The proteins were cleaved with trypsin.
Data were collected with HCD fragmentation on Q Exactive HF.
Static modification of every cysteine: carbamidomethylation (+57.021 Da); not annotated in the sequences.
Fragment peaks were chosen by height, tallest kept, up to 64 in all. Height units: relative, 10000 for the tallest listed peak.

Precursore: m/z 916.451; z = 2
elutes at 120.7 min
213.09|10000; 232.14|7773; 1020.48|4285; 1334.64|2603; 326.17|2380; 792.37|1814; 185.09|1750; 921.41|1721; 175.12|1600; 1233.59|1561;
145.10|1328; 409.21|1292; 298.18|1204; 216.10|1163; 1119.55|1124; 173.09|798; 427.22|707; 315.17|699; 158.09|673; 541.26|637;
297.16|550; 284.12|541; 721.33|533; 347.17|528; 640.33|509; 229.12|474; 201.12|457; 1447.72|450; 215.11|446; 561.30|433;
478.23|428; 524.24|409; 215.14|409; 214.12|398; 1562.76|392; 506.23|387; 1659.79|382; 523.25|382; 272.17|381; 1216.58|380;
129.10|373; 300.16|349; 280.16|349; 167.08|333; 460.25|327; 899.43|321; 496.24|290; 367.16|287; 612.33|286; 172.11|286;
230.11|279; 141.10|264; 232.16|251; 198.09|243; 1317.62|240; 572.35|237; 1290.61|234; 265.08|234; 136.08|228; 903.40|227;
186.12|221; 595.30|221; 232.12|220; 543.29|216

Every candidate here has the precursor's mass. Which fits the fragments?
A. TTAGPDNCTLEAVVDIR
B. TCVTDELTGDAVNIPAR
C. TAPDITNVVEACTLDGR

Option C: TAPDITNVVEACTLDGR.

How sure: confident
Explained peaks:
145.10  a2
158.09  y1-NH3
173.09  b2
175.12  y1
185.09  int PD-CO
186.12  int NV-CO
198.09  int TN-H2O
201.12  int DI-CO
213.09  int PD
214.12  int NV
215.11  y2-NH3
215.14  int IT
216.10  int TN
229.12  int DI
232.14  y2
284.12  int APD
297.16  int TNV-H2O
300.16  int VEA
315.17  int TNV
326.17  int PDI
347.17  y3
367.16  b4-H2O
427.22  int PDIT
460.25  y4
541.26  int PDITN
543.29  y5-H2O
561.30  y5
640.33  int PDITNV
721.33  y6
792.37  y7
903.40  y8-H2O
921.41  y8
1020.48  y9
1119.55  y10
1233.59  y11
1334.64  y12
1447.72  y13
1562.76  y14